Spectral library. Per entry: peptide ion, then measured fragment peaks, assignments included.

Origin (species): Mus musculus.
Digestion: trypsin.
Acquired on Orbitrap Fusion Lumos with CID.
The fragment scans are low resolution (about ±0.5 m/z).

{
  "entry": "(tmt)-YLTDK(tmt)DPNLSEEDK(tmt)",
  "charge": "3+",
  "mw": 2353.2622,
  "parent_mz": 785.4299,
  "productMz": [230.14, 376.35, 393.26, 473.29, 491.25, 506.38, 540.31, 549.16, 561.86, 588.79, 597.11, 597.90, 599.07, 620.36, 689.51, 693.72, 694.35, 696.40, 703.35, 711.76, 718.97, 722.32, 723.29, 731.20, 733.00, 736.27, 740.41, 745.95, 749.28, 753.31, 758.01, 759.91, 763.94, 767.21, 776.13, 776.92, 794.67, 802.24, 803.37, 816.89, 836.38, 868.04, 925.17, 932.51, 949.18, 958.28, 981.25, 987.17, 990.00, 1036.55, 1037.42, 1039.56, 1063.12, 1089.92, 1090.84, 1091.71, 1098.74, 1099.85, 1100.68, 1142.40, 1159.76, 1160.75, 1194.76, 1275.77],
  "intensity": [1, 9, 3, 4, 2, 2, 2, 1, 2, 2, 4, 100, 1, 3, 4, 3, 3, 1, 5, 2, 5, 14, 2, 2, 2, 3, 2, 2, 3, 2, 4, 6, 10, 2, 2, 2, 2, 2, 2, 13, 6, 5, 6, 4, 2, 4, 6, 2, 15, 2, 2, 2, 5, 2, 2, 2, 12, 7, 5, 1, 2, 45, 5, 2],
  "ann": ["", "y1", "b1", "y2-18", "y2", "", "", "", "", "", "", "b6^2", "", "y3", "", "", "", "", "b8^2", "", "", "b4", "b4 13C", "", "", "", "", "", "y4", "", "", "b9^2", "", "", "", "", "", "", "", "y10^2", "y5", "b11^2", "y12^2", "", "", "", "", "", "b13^2", "", "", "", "", "", "", "", "", "", "", "", "", "y8", "b6", ""]
}
ID confidence: very strong

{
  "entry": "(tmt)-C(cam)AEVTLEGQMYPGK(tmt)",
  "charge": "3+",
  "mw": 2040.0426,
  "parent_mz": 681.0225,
  "productMz": [265.78, 297.17, 315.15, 347.41, 376.33, 391.03, 428.32, 433.34, 443.30, 444.10, 452.41, 474.66, 505.32, 516.92, 518.29, 529.34, 530.36, 531.37, 532.28, 545.16, 545.80, 547.61, 553.82, 586.47, 590.18, 609.59, 626.09, 645.57, 649.34, 653.14, 660.30, 661.17, 663.30, 665.98, 669.38, 672.43, 674.29, 674.97, 689.30, 690.26, 693.36, 694.41, 728.85, 742.15, 742.78, 747.59, 748.42, 756.58, 757.58, 790.22, 791.32, 824.37, 825.28, 903.39, 904.41, 948.51, 949.48, 962.75, 971.44, 1032.43, 1033.56, 1348.65, 1349.70, 1512.89],
  "intensity": [3, 1, 3, 4, 4, 5, 2, 4, 5, 2, 5, 1, 2, 28, 1, 4, 74, 21, 2, 4, 7, 21, 2, 2, 2, 17, 2, 1, 5, 2, 2, 2, 3, 9, 2, 7, 3, 31, 6, 3, 22, 9, 40, 2, 2, 3, 2, 100, 6, 3, 3, 5, 3, 6, 5, 7, 3, 1, 2, 3, 3, 1, 2, 1],
  "ann": ["y3^2", "", "", "", "y1", "", "", "y2", "", "", "", "", "y7^2", "b7^2", "", "", "y3", "y3 13C", "", "b8^2", "", "", "", "", "", "b9^2", "", "", "", "", "", "", "", "b10-18^2", "", "", "", "", "b4", "b4 13C", "y4", "y4 13C", "", "", "", "", "", "b11^2", "", "b5", "", "y5", "y5 13C", "b6", "", "", "", "", "", "b7", "", "b10", "", ""]
}
ID confidence: very strong

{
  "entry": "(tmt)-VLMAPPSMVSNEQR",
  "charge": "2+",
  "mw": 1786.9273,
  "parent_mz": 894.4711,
  "productMz": [287.14, 301.27, 303.24, 329.27, 330.09, 386.25, 414.23, 442.28, 443.07, 499.32, 545.40, 572.28, 573.31, 574.27, 600.44, 616.29, 628.27, 633.37, 643.26, 644.33, 645.51, 685.53, 721.54, 729.28, 732.26, 741.47, 747.42, 781.64, 795.39, 842.33, 862.18, 863.17, 866.21, 868.86, 876.60, 885.37, 886.13, 925.34, 950.33, 970.44, 1047.45, 1056.45, 1084.47, 1126.43, 1127.37, 1144.61, 1155.50, 1215.64, 1216.96, 1242.62, 1262.38, 1346.60, 1347.55, 1442.70, 1459.88, 1461.05, 1485.84, 1558.88, 1613.82, 1629.84, 1630.86, 1631.85, 1632.98, 1633.94],
  "intensity": [1, 5, 4, 14, 1, 3, 2, 22, 1, 2, 4, 4, 46, 3, 2, 6, 6, 4, 2, 54, 1, 2, 3, 3, 1, 2, 3, 1, 6, 2, 1, 2, 1, 1, 7, 11, 2, 1, 2, 1, 6, 3, 1, 3, 3, 100, 3, 25, 3, 1, 2, 17, 4, 1, 23, 1, 6, 3, 2, 4, 5, 3, 4, 2],
  "ann": ["", "a1", "y2", "b1", "", "", "", "b2", "", "", "a3", "", "b3", "b3 13C", "", "", "", "y5", "", "b4", "b4 13C", "", "", "", "", "b5", "", "", "", "", "", "", "", "", "", "parent-18^2", "", "", "", "", "y9", "b8", "", "y10-18", "", "y10", "b9", "y11", "", "", "", "y12", "y12 13C", "", "y13", "y13 13C", "b12", "", "b13", "", "", "", "", ""]
}
ID confidence: very strong